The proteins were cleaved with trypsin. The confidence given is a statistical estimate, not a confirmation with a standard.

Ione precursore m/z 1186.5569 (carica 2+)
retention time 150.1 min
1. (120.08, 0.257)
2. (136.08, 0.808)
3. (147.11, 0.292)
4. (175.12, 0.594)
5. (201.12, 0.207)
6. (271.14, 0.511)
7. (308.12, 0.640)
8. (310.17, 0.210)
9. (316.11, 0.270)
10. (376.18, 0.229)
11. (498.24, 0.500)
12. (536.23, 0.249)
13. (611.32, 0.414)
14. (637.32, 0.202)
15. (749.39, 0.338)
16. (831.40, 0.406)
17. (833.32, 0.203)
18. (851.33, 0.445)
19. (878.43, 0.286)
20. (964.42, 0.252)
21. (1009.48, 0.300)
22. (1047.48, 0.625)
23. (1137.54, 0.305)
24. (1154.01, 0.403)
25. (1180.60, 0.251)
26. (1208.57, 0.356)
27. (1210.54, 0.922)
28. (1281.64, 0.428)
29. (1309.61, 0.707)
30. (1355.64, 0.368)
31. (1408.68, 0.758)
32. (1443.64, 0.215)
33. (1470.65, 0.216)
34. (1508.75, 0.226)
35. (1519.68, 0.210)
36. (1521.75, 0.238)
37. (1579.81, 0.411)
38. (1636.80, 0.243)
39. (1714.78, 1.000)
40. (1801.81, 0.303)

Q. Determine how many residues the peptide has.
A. The peptide has 21 residues.

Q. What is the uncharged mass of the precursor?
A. Taking the proton mass 1.00728 off the m/z and then multiplying by 2 gives 2371.099 Da.

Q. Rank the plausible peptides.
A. SGYLDEADIVVYSEGYLGMYK - 0.99

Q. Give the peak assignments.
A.
immonium Y	136.08
y1	147.11
b3	308.12
y2	310.17
int. DEA	316.11
y4	498.24
b5	536.23
y5	611.32
y7	831.40
b8	851.33
b9	964.42
y9	1047.48
y10	1210.54
y11	1309.61
y12	1408.68
y13	1521.75
y14	1636.80